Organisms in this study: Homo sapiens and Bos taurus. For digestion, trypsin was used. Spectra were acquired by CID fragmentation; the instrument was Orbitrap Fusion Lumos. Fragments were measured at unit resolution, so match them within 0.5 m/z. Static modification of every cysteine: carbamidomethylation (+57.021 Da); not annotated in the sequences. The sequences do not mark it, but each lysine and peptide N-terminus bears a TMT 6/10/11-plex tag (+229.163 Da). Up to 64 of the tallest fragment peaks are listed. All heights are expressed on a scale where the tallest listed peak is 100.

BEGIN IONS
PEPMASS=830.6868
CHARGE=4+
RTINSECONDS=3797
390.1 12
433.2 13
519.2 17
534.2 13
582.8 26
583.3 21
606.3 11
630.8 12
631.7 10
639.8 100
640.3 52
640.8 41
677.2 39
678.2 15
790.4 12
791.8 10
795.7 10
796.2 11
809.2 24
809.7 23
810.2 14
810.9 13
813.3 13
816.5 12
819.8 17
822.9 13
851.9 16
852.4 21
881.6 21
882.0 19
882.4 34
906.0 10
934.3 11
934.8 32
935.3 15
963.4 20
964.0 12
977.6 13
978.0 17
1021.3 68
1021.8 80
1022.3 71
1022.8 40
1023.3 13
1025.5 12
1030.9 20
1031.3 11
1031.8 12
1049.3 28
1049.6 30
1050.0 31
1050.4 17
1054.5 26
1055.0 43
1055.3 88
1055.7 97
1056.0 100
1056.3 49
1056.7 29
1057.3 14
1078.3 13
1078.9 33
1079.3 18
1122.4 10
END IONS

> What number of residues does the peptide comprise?
Residue count: 23.

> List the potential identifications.
CESAPGCGVWQRPVIDNPNYKGK
Probability: 99%
Close rivals: none

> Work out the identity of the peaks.
  1021.8 b16^2
  677.2 b4
  1078.9 b17^2
  934.8 y21^3
  1049.6 y5-18
  809.7 b12^2
  852.4 y11^2
  519.2 b2
  678.2 b4 M+1
  433.2 y2
  813.3 b6-18
  964.0 b15^2
  790.4 y3
  390.1 b1
  606.3 b3

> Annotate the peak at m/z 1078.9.
For m/z 1078.9, the assignment is b17^2: the first 17 residues (CESAPGCGVWQRPVIDN), charge 2+.

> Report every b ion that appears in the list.
b1, b2, b3, b4, b12, b15, b16 and b17.